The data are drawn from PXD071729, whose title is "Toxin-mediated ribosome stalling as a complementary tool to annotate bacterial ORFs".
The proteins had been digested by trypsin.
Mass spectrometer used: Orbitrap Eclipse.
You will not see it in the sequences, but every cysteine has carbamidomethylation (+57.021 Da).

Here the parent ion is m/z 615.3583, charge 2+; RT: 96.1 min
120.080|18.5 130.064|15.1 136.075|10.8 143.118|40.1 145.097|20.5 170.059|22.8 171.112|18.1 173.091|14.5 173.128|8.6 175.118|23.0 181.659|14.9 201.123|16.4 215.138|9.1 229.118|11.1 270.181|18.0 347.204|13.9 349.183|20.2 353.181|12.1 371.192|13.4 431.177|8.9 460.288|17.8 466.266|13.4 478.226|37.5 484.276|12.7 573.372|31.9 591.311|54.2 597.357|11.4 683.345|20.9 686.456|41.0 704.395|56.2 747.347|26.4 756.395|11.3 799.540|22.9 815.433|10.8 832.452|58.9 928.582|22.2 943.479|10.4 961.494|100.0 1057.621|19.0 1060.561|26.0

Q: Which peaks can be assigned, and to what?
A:
y1: 175.118
y3: 347.204
y4: 460.288
y5: 573.372
y6: 686.456
y7: 799.540
y8: 928.582
y9: 1057.621
b2: 173.091
b4: 431.177
a2: 145.097

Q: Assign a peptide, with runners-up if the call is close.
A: TAEELILLATR
Posterior probability: 99%
Probable co-eluting peptide: GLVEQLLESSR (2+), giving b2 171.112, b3 270.181, y3 349.183, y4 478.226, y5 591.311, y6 704.395, y7 832.452, y8 961.494, y9 1060.561